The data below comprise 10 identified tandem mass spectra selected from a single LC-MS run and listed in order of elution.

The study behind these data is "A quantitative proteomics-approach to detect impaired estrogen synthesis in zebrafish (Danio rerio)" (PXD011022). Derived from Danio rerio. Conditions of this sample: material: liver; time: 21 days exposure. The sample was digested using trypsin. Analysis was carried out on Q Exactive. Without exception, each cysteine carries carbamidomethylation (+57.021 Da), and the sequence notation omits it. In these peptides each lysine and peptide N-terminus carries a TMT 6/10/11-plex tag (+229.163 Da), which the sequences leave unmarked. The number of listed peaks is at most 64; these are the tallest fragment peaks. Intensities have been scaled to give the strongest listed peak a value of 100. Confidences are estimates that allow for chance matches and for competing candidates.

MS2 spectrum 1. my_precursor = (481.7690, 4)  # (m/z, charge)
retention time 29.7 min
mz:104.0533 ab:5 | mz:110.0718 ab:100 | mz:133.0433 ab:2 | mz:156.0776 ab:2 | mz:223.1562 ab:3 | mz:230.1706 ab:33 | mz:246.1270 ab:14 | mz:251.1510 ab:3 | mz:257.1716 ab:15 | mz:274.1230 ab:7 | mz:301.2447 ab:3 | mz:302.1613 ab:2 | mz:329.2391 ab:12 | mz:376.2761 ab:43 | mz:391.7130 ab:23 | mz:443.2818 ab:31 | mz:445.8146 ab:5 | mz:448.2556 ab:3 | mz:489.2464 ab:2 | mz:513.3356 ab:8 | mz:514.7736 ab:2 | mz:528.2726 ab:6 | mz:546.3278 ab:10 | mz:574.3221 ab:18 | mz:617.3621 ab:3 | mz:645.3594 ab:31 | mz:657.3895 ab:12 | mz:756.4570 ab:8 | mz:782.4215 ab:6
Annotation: H immonium = 110.07 | y1 = 376.28 | tag ion = 230.17 | b4 = 645.36 | b2 = 443.28 | b5²⁺ = 391.71 | b3 = 574.32 | y2²⁺ = 257.17 | internal LC-CO = 246.13 | y4 = 657.39 | b1 = 329.24 | a3 = 546.33 | y5 = 756.46 | y2 = 513.34 | internal LC = 274.12 | b7²⁺ = 528.27 | b5 = 782.42 | M immonium = 104.05 | internal HL = 251.15 | b6²⁺ = 448.26 | internal HL-CO = 223.16 | a1 = 301.24 | a4 = 617.36 | C(cam) immonium = 133.04
Likeliest peptide: VNMAHLCIVGSHK - very strong, 99%
Cleavages seen: 11 of 12 | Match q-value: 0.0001 | Source protein: Alpha-1,4 glucan phosphorylase (pygl, Q5RKM9)

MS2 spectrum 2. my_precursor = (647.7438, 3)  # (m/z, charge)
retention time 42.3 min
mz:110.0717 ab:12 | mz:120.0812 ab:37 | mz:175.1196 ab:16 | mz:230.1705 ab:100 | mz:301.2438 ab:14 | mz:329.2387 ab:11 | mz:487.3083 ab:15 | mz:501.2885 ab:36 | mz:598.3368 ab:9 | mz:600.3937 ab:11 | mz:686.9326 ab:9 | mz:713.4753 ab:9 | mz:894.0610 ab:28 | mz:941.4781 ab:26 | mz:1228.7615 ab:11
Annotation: tag ion = 230.17 | y1 = 175.12 | b3 = 487.31 | a1 = 301.24 | b1 = 329.24 | b4 = 600.39 | y9 = 1228.76 | b5 = 713.48 | b9²⁺ = 686.93
Likeliest peptide: VSAILSSQKPVVVR - strong, 90%
Cleavages seen: 6 of 13 | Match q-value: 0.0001 | Source protein: Large ribosomal subunit protein eL28 (rpl28, A0A286YBP4)

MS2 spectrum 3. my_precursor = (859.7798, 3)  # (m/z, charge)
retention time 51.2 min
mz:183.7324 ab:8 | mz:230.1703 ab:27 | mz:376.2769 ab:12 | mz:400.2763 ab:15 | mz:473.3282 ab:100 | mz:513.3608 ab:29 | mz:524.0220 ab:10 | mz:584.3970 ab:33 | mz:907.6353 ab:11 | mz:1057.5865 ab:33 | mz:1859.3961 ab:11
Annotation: y2 = 473.33 | b4 = 584.40 | b9 = 1057.59 | b3 = 513.36 | tag ion = 230.17 | b2 = 400.28 | y1 = 376.28
Likeliest peptide: AVLASGTNNPENEGFCLTPK - strong, 90%
Cleavages seen: 6 of 19 | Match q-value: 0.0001 | Source protein: Lysosome membrane protein 2 isoform X1 (scarb2b, A0A2R8Q7M1)

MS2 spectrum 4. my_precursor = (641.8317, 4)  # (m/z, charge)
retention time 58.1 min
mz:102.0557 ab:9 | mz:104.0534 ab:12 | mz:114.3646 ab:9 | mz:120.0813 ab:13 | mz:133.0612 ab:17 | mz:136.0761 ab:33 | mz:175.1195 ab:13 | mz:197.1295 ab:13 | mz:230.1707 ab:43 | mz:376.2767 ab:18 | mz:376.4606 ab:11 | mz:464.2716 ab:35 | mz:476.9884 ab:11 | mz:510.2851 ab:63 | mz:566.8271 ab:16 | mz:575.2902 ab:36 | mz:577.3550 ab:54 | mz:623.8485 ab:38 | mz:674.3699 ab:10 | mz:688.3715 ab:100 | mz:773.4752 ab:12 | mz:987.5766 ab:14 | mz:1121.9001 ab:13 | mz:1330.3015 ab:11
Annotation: y6 = 688.37 | b5²⁺ = 510.29 | tag ion = 230.17 | b7²⁺ = 623.85 | y5 = 575.29 | b6²⁺ = 566.83 | y1 = 175.12 | M immonium = 104.05 | E immonium = 102.06
Likeliest peptide: KMEGDLNEMEIQLSQANR - strong, 90%
Cleavages seen: 6 of 17 | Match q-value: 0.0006

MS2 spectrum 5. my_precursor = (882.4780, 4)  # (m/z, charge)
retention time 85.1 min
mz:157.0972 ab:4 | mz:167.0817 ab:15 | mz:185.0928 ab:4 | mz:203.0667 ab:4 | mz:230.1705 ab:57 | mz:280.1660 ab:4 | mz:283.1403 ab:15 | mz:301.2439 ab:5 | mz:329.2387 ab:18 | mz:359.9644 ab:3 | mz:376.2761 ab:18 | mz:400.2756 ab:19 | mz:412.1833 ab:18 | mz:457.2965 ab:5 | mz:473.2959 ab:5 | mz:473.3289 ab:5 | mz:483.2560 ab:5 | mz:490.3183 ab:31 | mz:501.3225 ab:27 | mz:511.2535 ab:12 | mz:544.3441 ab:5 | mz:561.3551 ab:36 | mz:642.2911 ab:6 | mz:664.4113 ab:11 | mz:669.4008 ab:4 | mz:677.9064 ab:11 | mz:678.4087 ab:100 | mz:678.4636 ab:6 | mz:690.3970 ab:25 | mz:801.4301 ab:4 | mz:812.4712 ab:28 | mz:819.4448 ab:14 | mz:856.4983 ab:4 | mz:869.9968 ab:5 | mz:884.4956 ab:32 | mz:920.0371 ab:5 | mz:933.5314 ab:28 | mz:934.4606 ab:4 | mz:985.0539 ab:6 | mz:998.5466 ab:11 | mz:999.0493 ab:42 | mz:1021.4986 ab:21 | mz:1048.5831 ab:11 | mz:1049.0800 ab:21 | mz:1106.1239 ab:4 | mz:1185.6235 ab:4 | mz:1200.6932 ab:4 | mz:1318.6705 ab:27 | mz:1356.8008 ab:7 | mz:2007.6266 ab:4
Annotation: b8²⁺ = 678.41 | tag ion = 230.17 | b14²⁺ = 999.05 | y3 = 561.36 | y2 = 490.32 | b6 = 812.47 | b13²⁺ = 933.53 | y10 = 1318.67 | b3 = 501.32 | y4 = 690.40 | y7 = 1021.50 | b15²⁺+i = 1049.08 | b2 = 400.28 | y1 = 376.28 | b1 = 329.24 | internal PGQE = 412.18 | internal PS-H2O = 167.08 | internal PGQ = 283.14 | y5 = 819.44 | y7²⁺ = 511.25 | b7 = 998.55 | b15²⁺ = 1048.58 | internal PGQEVM = 642.29 | a3 = 473.33 | a1 = 301.24 | y2-NH3 = 473.30 | internal WK = 544.34 | internal PS = 185.09 | y5-H2O = 801.43 | internal PS-CO = 157.10 | b8-H2O²⁺ = 669.40 | y6 = 934.46 | internal SD = 203.07
Likeliest peptide: VATPVDWKPGQEVMVIPSLSDEEANK - very strong, 99%
Cleavages seen: 17 of 25 | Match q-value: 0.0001 | Source protein: Peroxiredoxin-6 (prdx6, Q6PBK9)

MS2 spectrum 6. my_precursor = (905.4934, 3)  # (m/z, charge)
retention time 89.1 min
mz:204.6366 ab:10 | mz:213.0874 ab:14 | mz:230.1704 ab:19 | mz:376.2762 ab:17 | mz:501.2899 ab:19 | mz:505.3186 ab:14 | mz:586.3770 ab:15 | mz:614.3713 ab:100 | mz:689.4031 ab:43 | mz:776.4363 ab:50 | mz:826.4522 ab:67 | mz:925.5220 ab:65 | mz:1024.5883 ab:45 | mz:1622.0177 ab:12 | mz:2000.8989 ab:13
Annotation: b4 = 614.37 | b6 = 826.45 | b7 = 925.52 | y5 = 776.44 | b8 = 1024.59 | y4 = 689.40 | tag ion = 230.17 | b3 = 501.29 | y1 = 376.28 | a4 = 586.38 | internal PD = 213.09 | y2 = 505.32
Likeliest peptide: DVGLPDVVINNAAGNFISPSEK - strong, 90%
Cleavages seen: 9 of 21 | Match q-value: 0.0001 | Source protein: 2,4-dienoyl-CoA reductase [(3E)-enoyl-CoA-producing], mitochondrial (decr1, A0A8M1N0E2)

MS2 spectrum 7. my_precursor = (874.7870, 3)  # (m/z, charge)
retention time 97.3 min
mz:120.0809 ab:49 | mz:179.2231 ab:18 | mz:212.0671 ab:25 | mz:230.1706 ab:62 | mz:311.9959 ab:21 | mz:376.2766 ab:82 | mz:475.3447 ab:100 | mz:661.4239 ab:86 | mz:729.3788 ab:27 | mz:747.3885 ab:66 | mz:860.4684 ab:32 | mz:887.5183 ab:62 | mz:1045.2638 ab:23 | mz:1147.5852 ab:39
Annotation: y2 = 475.34 | y3 = 661.42 | y1 = 376.28 | b4 = 747.39 | y5 = 887.52 | tag ion = 230.17 | F immonium = 120.08 | b8 = 1147.59 | b5 = 860.47 | b4-H2O = 729.38
Likeliest peptide: EWTTITGEFVNNNPEWVK - strong, 90%
Cleavages seen: 7 of 17 | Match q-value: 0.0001 | Source protein: Soluble calcium-activated nucleotidase 1 (cant1b, A0A8M3AXZ6)

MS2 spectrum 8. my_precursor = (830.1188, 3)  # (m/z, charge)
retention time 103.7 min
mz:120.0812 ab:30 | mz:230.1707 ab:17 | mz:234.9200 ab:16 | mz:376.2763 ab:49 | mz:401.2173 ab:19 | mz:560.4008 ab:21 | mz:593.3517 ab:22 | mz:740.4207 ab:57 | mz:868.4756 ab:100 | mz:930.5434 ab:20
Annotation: b5 = 868.48 | b4 = 740.42 | y1 = 376.28 | F immonium = 120.08 | b3 = 593.35 | y3 = 560.40 | y7 = 930.54 | tag ion = 230.17
Likeliest peptide: SIYFQPPSFYVSPADLAK - strong, 90%
Cleavages seen: 6 of 17 | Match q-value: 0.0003 | Source protein: Apoptosis-inducing factor 1, mitochondrial (aifm1, A0A8M2BCB6)

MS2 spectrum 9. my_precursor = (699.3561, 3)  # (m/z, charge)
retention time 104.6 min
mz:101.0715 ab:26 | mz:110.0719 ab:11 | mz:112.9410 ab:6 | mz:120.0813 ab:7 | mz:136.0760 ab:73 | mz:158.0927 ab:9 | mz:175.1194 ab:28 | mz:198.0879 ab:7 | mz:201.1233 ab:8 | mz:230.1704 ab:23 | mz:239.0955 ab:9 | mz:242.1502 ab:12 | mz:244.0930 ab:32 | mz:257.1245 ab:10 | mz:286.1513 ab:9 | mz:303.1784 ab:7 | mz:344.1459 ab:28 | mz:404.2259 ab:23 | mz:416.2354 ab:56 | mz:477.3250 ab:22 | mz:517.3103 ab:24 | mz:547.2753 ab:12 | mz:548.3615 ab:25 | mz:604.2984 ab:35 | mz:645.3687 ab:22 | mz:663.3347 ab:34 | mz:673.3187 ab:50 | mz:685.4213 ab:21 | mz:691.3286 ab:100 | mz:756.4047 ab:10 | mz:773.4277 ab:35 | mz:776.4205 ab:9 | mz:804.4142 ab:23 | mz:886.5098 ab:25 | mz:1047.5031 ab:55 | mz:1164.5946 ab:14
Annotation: b5 = 691.33 | Y immonium = 136.08 | b2 = 416.24 | b8 = 1047.50 | b5-H2O = 673.32 | b4 = 604.30 | y7 = 773.43 | a5 = 663.33 | internal QD = 244.09 | y1 = 175.12 | Q immonium = 101.07 | y8 = 886.51 | y5 = 517.31 | y4 = 404.23 | b6 = 804.41 | tag ion = 230.17 | y6 = 645.37 | y10 = 1164.59 | b3 = 547.28 | internal IQ = 242.15 | y7-NH3 = 756.40 | internal QQ = 257.12 | a6 = 776.42 | y1-NH3 = 158.09 | y3-NH3 = 286.15 | internal SI = 201.12 | y3 = 303.18
Likeliest peptide: ADMGSIQDYLQQITGAR - very strong, 99%
Cleavages seen: 14 of 16 | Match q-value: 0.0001 | Source protein: Glrx protein (glrx, Q5XJ42)

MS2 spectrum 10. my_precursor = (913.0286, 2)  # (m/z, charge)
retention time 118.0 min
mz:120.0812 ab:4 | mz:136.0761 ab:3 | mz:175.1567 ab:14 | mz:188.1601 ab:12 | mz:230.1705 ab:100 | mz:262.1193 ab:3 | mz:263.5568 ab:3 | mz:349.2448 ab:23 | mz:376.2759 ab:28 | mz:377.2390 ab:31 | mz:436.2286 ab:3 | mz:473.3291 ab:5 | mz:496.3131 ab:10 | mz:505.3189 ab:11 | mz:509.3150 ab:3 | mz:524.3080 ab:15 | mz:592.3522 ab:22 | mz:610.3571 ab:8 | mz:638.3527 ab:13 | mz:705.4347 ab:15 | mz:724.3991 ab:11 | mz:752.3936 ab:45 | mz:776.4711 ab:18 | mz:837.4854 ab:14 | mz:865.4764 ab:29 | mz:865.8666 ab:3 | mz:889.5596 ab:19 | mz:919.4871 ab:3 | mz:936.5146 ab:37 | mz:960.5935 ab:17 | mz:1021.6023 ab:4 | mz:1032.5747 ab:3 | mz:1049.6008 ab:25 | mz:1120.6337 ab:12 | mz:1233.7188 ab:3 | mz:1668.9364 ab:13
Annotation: tag ion = 230.17 | b4 = 752.39 | b6 = 936.51 | b1 = 377.24 | b5 = 865.48 | y1 = 376.28 | b7 = 1049.60 | a1 = 349.24 | y3 = 592.35 | y6 = 889.56 | y5 = 776.47 | y7 = 960.59 | y4 = 705.43 | b2 = 524.31 | a5 = 837.49 | b3 = 638.35 | b8 = 1120.63 | a4 = 724.40 | y2 = 505.32 | a2 = 496.31 | a3 = 610.36 | F immonium = 120.08 | a7 = 1021.60 | b6-NH3 = 919.49 | b9 = 1233.72 | internal FN = 262.12 | b7-NH3 = 1032.57
Likeliest peptide: FFNNLALALSEK - very strong, 99%
Cleavages seen: 11 of 11 | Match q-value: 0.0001